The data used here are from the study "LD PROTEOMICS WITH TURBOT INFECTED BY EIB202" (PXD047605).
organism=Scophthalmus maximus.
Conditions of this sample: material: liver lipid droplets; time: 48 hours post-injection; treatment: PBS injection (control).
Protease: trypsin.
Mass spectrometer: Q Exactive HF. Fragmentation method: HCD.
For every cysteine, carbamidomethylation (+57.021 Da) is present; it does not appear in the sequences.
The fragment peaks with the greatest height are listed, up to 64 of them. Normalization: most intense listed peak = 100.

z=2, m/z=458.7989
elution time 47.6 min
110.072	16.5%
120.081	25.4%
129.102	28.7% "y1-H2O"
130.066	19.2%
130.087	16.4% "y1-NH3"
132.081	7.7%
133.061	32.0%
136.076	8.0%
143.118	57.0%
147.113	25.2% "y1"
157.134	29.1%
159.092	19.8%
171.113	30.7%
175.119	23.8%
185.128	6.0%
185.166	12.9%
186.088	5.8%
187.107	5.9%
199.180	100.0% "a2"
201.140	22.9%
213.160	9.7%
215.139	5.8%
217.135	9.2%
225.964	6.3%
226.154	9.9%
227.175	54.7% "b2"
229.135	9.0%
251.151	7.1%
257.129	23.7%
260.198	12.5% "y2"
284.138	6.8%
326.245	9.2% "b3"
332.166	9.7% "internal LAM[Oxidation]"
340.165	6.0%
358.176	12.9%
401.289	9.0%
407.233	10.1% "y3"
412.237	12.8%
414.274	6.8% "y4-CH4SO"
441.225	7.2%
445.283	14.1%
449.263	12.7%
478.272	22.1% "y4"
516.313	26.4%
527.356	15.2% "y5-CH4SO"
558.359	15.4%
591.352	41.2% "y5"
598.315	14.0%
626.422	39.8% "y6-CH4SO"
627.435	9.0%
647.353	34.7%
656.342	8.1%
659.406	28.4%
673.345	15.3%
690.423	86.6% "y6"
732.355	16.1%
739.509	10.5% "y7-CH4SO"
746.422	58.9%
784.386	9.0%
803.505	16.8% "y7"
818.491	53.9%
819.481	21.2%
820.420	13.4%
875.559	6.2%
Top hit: ILVLAM[Oxidation]LK
Probability: 0.99
Formula: C43H81N9O10S
Calculated mass: 915.5827 Da
Mass error: +0.6 ppm
Bond coverage: 7 of 7
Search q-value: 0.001